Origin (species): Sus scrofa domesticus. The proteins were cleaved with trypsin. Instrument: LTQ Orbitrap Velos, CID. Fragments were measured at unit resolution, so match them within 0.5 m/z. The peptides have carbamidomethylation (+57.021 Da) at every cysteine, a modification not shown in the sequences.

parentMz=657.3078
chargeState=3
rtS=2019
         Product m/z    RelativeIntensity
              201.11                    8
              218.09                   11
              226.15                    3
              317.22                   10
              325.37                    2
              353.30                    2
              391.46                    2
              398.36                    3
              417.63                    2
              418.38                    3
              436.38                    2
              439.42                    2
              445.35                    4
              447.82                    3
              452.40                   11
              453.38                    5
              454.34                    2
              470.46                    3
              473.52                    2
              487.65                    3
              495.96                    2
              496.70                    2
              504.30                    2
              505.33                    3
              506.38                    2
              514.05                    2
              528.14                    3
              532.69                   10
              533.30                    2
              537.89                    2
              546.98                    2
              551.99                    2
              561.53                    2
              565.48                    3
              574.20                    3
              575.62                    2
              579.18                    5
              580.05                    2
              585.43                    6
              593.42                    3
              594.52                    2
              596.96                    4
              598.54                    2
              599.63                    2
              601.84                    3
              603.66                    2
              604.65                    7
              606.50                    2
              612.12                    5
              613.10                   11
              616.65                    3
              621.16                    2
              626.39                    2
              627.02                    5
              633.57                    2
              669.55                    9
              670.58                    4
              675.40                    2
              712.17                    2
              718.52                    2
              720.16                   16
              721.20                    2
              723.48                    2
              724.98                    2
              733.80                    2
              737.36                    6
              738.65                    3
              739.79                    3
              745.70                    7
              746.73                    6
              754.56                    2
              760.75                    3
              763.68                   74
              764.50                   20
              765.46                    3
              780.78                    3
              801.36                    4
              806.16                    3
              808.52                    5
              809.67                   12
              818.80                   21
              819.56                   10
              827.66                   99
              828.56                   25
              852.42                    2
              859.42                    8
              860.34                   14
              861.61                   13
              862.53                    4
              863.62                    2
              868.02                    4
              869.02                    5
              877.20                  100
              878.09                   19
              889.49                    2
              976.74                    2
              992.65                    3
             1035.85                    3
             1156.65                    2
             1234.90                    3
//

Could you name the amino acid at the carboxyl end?
It is lysine (K).

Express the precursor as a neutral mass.
1968.902 Da, which is the difference m/z − 1.00728 multiplied by 3.

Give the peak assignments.
mz,ion
218.09,b2
317.22,b3
445.35,b4
532.69,y9^2 or b5
593.42,y5
613.10,y10^2
669.55,y11^2
720.16,y12^2
763.68,y13^2
818.80,y14-18^2
827.66,y14^2
877.20,y15^2

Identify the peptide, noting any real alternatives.
GCVQSTLCGREEPVSYK
Posterior probability: 0.99

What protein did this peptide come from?
Sperm acrosome associated 4 (SPACA4, D5K890), residues 64 to 80.

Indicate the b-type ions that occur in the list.
b2, b3 and b4.

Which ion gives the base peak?
m/z 877.20 is identified as y15^2, representing the last 15 residues (VQSTLCGREEPVSYK), charge 2+.

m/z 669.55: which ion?
Peak at m/z 669.55, assigned y11^2: the last 11 residues (LCGREEPVSYK), charge 2+.